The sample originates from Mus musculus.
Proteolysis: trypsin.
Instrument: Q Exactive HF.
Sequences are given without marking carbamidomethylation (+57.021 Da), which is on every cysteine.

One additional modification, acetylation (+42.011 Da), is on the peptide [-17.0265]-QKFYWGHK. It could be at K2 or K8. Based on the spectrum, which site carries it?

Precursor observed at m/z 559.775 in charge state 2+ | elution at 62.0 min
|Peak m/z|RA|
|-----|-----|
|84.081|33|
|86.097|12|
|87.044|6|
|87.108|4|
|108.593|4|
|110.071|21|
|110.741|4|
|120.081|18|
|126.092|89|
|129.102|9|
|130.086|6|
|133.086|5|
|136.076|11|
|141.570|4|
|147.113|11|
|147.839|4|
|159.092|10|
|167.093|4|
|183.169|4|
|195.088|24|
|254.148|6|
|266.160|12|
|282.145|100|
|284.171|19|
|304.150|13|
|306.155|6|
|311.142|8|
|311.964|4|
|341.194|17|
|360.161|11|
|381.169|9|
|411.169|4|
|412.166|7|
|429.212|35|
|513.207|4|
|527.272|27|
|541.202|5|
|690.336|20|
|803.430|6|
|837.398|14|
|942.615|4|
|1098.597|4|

So it is K2: [-17.0265]-QK[+42.0106]FYWGHK. Putting the modification on K2 matches b2 at 282.145, b3 at 429.212 and y4 at 527.272; putting it on K8 does not.

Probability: 0.99
Fragment annotation: 84.08 [imm. K-NH3]; 110.07 [imm. H]; 120.08 [imm. F]; 126.09 [imm. K(ac)-NH3]; 129.10 [y1-H2O]; 130.09 [y1-NH3]; 136.08 [imm. Y]; 147.11 [y1]; 159.09 [imm. W]; 167.09 [int GH-CO]; 195.09 [int GH]; 254.15 [a2]; 266.16 [y2-H2O]; 282.15 [b2]; 284.17 [y2]; 341.19 [y3]; 381.17 [b5-NH3++]; 429.21 [b3]; 527.27 [y4]; 690.34 [y5]; 837.40 [y6]